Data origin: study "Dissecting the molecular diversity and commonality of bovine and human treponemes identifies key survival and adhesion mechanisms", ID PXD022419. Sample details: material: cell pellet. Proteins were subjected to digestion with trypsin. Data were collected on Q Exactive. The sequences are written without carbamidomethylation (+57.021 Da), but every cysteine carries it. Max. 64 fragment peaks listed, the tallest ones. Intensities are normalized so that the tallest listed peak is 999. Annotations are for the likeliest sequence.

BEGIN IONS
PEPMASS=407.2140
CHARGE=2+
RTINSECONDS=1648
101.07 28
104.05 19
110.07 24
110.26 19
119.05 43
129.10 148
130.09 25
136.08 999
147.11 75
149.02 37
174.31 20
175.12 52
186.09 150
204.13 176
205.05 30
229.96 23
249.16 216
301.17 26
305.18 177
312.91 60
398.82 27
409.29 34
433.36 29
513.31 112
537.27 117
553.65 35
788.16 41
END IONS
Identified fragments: 104.05 immonium M | 129.10 y1-18 | 130.09 y1-17 | 136.08 immonium Y | 147.11 y1 | 204.13 y2 | 249.16 a2 | 305.18 y3 | 537.27 y5
Possible identities:
1. YLMTTGK (0.95)
Modifications: none | Molecular formula: C36H60N8O11S | Error: +4.0 ppm | Share of listed intensity explained: 71% | Bonds covered: 4 of 6 | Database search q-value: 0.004 | Protein match: Methyl-accepting chemotaxis protein (HMPREF9195_00325, A0AA87NN47) | Position in protein: 33-39 | Order not fixed by the main ion series: Y1-L2, M3-T4